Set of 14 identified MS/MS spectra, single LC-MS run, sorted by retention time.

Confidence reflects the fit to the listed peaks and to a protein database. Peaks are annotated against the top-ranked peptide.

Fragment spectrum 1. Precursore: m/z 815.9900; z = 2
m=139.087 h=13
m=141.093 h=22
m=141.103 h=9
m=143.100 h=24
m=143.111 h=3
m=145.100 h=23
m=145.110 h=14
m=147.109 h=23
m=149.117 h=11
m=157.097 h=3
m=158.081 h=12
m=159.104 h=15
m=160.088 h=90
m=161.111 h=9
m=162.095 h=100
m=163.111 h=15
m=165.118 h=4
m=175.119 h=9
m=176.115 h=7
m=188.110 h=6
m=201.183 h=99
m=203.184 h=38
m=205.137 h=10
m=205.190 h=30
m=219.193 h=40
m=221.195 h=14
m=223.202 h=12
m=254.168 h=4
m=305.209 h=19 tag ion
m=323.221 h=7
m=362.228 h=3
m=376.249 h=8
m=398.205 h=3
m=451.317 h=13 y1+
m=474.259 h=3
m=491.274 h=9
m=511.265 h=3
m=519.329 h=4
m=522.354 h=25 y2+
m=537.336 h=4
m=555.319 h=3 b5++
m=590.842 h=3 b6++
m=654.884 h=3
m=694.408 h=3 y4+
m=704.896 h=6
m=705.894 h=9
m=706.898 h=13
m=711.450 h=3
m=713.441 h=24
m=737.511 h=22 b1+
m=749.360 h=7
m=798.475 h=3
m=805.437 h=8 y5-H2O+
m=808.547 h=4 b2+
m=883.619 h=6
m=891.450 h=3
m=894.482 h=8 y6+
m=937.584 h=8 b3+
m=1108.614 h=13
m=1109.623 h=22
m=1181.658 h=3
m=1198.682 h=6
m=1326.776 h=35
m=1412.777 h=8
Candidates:
1) [iTRAQ8plex]-K[iTRAQ8plex]AEGDAK[iTRAQ8plex]: high
Theoretical neutral mass: 1629.9818 Da
Precursor error: -10.0 ppm
Explained intensity: 12%

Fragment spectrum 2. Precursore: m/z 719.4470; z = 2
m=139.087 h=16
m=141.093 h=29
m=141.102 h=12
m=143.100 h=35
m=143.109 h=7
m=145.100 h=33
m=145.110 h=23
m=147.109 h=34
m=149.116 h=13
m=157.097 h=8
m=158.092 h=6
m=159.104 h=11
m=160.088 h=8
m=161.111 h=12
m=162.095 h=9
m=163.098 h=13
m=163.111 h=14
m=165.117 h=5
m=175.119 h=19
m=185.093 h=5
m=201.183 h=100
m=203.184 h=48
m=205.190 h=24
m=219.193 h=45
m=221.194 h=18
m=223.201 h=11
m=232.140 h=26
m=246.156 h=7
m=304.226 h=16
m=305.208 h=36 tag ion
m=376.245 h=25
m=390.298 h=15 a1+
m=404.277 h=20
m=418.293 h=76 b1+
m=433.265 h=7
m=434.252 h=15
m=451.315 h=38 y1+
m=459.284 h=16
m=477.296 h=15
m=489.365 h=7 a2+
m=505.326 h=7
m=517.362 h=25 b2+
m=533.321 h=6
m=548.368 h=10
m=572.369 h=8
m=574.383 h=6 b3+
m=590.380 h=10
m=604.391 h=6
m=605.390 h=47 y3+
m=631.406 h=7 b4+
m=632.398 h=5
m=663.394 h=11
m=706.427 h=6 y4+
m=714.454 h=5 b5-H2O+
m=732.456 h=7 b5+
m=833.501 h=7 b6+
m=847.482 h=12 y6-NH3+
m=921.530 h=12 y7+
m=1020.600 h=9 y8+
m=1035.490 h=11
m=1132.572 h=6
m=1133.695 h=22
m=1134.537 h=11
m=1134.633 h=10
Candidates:
1) [iTRAQ8plex]-LVGGTTPGK[iTRAQ8plex]: very high
Theoretical neutral mass: 1436.8812 Da
Precursor error: -1.2 ppm
Explained intensity: 28%

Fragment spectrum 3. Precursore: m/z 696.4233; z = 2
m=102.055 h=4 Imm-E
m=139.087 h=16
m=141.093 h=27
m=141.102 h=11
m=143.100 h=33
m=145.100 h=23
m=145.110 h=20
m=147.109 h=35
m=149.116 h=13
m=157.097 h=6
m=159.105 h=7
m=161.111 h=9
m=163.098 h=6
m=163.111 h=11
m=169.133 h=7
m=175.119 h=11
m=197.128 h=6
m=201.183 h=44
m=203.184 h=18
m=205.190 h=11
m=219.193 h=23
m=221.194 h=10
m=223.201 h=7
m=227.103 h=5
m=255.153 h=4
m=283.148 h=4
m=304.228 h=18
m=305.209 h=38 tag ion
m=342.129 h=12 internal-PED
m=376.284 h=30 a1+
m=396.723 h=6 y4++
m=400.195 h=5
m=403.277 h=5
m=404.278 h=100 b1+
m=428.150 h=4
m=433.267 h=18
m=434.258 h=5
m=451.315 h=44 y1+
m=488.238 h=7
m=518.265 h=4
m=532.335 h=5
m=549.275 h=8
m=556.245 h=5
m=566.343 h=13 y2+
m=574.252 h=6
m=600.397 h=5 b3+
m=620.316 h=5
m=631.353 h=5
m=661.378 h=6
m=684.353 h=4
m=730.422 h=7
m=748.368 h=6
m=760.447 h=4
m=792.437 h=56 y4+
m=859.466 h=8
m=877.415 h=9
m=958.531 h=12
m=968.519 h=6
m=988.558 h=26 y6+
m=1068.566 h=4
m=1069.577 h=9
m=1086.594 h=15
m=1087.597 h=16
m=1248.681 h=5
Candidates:
1) [iTRAQ8plex]-VPVPEDK[iTRAQ8plex]: high
Theoretical neutral mass: 1390.8281 Da
Precursor error: +2.8 ppm
Explained intensity: 37%
Another precursor seems to contribute: [iTRAQ8plex]-QVEVLTNQR, 2+, precursor 695.90. Ions: 175.119 = y1+, 518.265 = y4+, 532.335 = b2+, 631.353 = y5+, 661.378 = b3+, 730.422 = y6+, 760.447 = b4+, 859.466 = y7+, 958.531 = y8+

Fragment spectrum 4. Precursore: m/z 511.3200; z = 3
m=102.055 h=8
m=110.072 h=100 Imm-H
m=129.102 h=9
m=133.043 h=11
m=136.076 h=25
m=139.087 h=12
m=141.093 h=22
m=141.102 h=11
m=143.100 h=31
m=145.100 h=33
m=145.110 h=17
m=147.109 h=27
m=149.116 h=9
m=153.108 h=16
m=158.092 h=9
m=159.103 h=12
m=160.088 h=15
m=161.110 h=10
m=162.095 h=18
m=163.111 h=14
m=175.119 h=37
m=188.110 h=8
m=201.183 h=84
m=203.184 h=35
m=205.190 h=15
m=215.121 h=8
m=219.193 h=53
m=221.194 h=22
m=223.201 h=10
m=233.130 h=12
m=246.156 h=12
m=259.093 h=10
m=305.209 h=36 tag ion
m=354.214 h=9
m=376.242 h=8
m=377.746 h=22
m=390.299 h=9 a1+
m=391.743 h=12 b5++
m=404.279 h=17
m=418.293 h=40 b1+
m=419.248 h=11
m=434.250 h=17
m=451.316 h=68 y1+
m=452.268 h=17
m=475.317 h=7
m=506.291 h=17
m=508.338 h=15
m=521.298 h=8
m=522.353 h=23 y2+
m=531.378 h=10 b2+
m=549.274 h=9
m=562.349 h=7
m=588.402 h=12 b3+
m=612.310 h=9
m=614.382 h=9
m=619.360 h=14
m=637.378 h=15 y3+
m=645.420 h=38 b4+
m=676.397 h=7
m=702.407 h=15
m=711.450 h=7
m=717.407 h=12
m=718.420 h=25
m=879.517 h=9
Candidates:
1) [iTRAQ8plex]-ILGGHLDAK[iTRAQ8plex]: very high
Theoretical neutral mass: 1530.9343 Da
Precursor error: +2.5 ppm
Explained intensity: 29%

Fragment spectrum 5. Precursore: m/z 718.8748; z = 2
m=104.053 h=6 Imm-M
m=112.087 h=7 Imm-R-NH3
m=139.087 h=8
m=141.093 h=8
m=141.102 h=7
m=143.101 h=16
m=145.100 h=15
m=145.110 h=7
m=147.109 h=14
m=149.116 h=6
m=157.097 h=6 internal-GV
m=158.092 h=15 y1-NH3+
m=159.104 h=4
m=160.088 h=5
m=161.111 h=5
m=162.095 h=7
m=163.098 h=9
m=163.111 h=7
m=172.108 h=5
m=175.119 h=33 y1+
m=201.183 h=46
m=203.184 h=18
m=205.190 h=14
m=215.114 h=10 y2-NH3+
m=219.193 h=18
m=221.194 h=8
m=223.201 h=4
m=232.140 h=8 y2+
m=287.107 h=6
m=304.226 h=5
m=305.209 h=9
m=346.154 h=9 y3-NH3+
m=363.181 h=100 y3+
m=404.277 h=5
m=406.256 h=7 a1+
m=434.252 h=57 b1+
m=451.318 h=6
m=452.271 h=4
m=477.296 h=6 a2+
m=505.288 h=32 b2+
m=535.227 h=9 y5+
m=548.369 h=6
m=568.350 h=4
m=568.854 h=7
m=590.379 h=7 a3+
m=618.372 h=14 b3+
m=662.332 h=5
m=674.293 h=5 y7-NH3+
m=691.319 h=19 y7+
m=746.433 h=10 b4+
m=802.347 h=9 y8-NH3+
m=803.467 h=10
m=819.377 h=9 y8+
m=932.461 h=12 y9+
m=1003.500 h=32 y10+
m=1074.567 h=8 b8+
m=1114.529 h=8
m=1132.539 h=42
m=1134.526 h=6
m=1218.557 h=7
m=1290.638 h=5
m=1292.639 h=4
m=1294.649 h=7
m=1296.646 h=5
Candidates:
1) [iTRAQ8plex]-EALQGVGDMGR: very high
Theoretical neutral mass: 1435.7396 Da
Precursor error: -3.2 ppm
Explained intensity: 53%

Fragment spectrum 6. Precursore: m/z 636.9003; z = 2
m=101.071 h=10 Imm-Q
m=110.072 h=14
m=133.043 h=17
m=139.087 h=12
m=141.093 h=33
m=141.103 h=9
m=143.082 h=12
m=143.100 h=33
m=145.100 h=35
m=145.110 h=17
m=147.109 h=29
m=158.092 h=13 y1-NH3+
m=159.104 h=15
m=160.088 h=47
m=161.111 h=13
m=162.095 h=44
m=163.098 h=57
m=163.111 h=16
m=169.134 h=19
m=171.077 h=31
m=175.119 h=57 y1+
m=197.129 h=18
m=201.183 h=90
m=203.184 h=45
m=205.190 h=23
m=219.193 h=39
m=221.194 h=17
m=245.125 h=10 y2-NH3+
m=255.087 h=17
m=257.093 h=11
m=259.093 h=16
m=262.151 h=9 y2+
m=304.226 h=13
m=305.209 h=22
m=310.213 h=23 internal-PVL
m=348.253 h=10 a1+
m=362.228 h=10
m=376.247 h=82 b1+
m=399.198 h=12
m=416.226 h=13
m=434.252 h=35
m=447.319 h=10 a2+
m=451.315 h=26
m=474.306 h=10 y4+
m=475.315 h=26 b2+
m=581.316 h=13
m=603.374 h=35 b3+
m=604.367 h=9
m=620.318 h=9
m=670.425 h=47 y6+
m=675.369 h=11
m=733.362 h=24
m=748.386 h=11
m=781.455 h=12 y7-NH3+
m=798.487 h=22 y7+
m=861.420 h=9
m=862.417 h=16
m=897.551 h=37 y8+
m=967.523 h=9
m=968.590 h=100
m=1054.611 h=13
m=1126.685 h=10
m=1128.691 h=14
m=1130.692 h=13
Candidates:
1) [iTRAQ8plex]-AVQPVLVSR: very high
Theoretical neutral mass: 1271.7868 Da
Precursor error: -0.6 ppm
Explained intensity: 27%

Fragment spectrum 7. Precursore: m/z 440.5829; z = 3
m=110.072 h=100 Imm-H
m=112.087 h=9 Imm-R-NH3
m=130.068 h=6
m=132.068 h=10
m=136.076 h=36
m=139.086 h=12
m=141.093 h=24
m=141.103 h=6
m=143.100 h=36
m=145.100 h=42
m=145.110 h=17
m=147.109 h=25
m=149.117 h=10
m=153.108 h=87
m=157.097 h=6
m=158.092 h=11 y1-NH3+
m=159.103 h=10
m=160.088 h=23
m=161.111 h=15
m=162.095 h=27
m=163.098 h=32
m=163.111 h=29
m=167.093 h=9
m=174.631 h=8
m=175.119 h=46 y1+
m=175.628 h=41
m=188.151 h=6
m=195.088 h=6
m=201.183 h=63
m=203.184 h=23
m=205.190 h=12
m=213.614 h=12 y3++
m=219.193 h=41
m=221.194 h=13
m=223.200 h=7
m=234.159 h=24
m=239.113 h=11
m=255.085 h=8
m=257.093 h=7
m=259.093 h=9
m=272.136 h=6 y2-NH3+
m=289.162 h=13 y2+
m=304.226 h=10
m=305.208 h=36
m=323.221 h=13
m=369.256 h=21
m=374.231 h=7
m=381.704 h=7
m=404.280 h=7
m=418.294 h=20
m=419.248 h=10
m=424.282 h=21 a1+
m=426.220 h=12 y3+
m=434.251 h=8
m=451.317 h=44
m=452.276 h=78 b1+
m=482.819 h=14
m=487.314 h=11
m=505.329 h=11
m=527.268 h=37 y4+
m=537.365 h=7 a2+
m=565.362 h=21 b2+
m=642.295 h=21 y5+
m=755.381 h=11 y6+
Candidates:
1) [iTRAQ8plex]-FLIDTHNR: very high
Theoretical neutral mass: 1318.7300 Da
Precursor error: -2.4 ppm
Explained intensity: 30%

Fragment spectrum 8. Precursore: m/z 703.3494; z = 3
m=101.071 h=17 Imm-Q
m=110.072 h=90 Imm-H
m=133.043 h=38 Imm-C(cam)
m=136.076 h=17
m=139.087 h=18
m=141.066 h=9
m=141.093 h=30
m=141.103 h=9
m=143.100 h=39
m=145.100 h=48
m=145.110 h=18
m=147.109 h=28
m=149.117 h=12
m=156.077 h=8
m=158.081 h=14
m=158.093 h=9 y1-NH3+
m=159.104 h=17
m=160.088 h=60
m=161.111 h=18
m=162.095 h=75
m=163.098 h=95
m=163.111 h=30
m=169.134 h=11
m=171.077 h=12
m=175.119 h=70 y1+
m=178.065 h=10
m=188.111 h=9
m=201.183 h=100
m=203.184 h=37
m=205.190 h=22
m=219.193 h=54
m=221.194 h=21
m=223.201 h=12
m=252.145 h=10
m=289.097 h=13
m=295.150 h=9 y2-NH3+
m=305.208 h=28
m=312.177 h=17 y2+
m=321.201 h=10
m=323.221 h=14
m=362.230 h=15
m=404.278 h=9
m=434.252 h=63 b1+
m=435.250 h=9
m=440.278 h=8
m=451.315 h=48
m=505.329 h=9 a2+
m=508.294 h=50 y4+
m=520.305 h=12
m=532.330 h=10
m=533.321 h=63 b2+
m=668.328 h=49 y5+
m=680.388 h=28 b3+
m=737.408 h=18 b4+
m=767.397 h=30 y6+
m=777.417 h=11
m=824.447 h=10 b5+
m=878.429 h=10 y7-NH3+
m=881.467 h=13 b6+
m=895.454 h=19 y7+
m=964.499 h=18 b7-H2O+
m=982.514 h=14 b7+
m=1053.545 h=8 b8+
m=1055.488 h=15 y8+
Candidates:
1) [iTRAQ8plex]-EVFGSGTAC[Carbamidomethyl]QVC[Carbamidomethyl]PVHR: very high
Theoretical neutral mass: 2107.0246 Da
Precursor error: +0.8 ppm
Explained intensity: 39%

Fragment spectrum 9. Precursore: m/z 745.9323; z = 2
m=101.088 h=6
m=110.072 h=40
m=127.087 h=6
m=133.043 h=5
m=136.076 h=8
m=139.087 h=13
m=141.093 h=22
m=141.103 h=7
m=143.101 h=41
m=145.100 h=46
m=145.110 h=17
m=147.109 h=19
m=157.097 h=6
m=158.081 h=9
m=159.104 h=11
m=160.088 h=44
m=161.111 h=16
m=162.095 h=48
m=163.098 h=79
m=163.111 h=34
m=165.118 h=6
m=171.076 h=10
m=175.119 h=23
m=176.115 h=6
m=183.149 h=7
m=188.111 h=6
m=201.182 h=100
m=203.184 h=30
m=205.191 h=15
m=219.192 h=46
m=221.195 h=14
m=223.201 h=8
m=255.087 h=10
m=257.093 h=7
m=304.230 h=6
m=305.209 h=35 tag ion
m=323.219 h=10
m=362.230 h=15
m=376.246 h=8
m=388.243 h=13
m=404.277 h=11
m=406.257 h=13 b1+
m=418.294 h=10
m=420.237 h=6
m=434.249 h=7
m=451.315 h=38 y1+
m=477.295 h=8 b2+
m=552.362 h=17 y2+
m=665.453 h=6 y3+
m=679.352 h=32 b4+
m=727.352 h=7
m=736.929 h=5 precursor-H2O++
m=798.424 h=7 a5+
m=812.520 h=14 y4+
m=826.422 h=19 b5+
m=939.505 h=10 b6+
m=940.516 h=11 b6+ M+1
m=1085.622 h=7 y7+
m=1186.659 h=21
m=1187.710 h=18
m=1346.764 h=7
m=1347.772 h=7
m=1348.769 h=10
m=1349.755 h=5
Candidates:
1) [iTRAQ8plex]-TASDFITK[iTRAQ8plex]: high
Theoretical neutral mass: 1489.8602 Da
Precursor error: -6.8 ppm
Explained intensity: 19%

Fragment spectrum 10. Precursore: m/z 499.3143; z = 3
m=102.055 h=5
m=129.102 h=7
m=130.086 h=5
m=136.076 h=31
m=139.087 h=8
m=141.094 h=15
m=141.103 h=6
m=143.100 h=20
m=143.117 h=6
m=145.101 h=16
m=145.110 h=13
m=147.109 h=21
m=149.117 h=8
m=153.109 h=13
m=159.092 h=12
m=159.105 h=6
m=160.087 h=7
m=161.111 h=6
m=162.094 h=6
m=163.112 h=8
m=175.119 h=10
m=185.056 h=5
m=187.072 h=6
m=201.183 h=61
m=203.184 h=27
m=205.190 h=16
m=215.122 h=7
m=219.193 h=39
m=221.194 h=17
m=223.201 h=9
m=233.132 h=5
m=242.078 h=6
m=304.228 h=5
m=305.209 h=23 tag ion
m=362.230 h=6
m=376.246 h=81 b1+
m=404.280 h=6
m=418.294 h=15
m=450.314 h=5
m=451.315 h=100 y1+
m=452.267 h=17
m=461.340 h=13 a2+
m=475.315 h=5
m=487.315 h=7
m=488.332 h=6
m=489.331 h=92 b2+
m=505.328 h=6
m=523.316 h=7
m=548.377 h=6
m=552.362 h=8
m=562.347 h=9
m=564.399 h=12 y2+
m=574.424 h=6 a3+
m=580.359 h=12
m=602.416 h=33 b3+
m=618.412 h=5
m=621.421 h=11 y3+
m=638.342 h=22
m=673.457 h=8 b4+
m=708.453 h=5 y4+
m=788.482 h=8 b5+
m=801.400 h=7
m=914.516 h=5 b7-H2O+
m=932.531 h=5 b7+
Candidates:
1) [iTRAQ8plex]-ALIADSGLK[iTRAQ8plex]: very high
Theoretical neutral mass: 1494.9231 Da
Precursor error: -1.4 ppm
Explained intensity: 41%

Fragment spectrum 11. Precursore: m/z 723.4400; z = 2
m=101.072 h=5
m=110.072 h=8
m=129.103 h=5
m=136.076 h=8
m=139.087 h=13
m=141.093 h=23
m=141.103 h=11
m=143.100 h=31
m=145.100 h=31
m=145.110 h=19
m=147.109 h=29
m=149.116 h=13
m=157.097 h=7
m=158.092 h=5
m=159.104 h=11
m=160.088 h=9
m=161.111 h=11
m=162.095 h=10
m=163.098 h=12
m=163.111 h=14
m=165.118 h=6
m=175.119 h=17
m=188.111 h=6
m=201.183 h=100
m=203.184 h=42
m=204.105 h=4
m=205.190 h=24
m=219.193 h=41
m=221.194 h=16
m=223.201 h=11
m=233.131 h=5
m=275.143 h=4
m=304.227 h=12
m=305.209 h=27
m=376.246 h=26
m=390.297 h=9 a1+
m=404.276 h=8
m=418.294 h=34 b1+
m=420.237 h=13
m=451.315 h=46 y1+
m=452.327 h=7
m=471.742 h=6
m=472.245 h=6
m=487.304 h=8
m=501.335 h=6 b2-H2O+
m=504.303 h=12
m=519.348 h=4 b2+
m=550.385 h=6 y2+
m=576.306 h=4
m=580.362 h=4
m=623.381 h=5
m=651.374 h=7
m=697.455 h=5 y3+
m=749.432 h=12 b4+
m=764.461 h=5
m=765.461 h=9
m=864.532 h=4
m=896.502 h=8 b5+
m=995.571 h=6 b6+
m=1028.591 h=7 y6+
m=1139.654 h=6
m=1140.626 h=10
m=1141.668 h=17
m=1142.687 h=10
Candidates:
1) [iTRAQ8plex]-LTTEFVK[iTRAQ8plex]: very high
Theoretical neutral mass: 1444.8751 Da
Precursor error: -6.7 ppm
Explained intensity: 16%

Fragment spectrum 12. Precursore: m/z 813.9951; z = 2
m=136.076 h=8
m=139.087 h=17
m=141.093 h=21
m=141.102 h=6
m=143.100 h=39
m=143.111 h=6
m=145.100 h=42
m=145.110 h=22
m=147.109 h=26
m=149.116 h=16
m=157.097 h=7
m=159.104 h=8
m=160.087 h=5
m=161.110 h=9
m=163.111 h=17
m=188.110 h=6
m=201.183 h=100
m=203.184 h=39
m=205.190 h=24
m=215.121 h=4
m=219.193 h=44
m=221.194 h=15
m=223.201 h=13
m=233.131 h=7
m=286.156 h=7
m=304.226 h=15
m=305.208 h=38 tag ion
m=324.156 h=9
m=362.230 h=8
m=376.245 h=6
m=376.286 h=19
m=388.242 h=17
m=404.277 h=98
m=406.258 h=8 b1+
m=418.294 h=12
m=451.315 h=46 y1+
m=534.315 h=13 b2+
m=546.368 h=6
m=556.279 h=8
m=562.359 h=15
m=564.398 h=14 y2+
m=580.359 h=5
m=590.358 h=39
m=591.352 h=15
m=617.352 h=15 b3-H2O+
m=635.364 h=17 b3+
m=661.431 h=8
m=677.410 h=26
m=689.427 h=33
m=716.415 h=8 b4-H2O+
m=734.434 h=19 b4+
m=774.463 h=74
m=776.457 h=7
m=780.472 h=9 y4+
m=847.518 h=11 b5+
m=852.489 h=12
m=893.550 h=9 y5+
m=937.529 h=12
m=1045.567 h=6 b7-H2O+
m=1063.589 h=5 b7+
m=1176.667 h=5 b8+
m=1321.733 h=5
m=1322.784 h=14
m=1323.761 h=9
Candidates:
1) [iTRAQ8plex]-TQTVLSELK[iTRAQ8plex]: very high
Theoretical neutral mass: 1625.9813 Da
Precursor error: -3.5 ppm
Explained intensity: 18%
Another precursor seems to contribute: [iTRAQ8plex]-VWVYPPEK[iTRAQ8plex], 2+, precursor 813.48. Ions: 580.359 = y2+, 590.358 = b2+, 677.410 = y3+, 689.427 = b3+, 774.463 = y4+, 852.489 = b4+, 937.529 = y5+

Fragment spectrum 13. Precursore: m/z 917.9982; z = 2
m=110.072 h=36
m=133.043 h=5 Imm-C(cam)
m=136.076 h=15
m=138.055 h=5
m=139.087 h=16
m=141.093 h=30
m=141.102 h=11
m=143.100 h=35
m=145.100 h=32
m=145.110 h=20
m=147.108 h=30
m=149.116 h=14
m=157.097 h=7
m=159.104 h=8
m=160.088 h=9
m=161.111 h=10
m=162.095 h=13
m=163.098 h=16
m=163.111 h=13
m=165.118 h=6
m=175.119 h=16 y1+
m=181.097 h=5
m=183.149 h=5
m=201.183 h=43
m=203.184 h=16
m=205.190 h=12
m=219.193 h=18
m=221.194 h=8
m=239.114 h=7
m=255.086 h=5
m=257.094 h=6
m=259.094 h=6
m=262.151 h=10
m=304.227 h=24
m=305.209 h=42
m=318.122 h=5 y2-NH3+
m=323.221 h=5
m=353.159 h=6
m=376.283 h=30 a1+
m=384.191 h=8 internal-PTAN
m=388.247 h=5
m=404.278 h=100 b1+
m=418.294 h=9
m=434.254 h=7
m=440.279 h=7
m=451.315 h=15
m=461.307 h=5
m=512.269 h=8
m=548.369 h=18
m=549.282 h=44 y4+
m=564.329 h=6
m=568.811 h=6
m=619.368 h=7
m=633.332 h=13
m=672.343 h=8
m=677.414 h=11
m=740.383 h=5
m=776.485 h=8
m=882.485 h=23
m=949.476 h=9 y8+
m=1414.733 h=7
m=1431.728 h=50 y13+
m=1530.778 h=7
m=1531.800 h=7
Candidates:
1) [iTRAQ8plex]-VPTANVSVVDLTC[Carbamidomethyl]R: high
Theoretical neutral mass: 1833.9925 Da
Precursor error: -5.8 ppm
Explained intensity: 27%

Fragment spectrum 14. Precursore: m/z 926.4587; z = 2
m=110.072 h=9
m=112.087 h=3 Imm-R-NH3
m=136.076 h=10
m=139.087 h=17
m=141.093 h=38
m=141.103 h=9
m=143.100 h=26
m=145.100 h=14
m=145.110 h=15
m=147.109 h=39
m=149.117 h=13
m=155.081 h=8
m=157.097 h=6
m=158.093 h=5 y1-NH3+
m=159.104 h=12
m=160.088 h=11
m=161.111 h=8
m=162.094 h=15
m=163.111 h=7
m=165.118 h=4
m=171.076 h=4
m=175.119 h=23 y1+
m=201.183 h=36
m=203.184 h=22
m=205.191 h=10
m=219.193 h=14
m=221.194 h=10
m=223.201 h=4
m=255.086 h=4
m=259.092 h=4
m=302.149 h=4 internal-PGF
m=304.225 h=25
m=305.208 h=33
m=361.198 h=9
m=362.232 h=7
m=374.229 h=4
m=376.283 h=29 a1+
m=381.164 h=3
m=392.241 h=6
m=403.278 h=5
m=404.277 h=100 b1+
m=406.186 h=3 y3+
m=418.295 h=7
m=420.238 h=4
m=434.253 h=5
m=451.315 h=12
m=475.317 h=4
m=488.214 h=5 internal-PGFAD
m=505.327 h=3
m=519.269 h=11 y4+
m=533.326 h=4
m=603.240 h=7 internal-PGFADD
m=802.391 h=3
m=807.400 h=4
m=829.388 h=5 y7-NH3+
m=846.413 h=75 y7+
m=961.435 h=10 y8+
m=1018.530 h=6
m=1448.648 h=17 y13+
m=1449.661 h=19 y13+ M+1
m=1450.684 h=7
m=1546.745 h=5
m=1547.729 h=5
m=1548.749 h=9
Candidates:
1) [iTRAQ8plex]-VPGFADDPTELAC[Carbamidomethyl]R: high
Theoretical neutral mass: 1850.9140 Da
Precursor error: -6.0 ppm
Explained intensity: 37%

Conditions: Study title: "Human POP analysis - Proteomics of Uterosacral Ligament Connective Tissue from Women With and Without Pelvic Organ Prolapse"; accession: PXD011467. The sample comes from Homo sapiens. Sample details: material: uterosacral ligament connective tissue. Protease for the digest: trypsin. For these measurements the instrument was Q Exactive.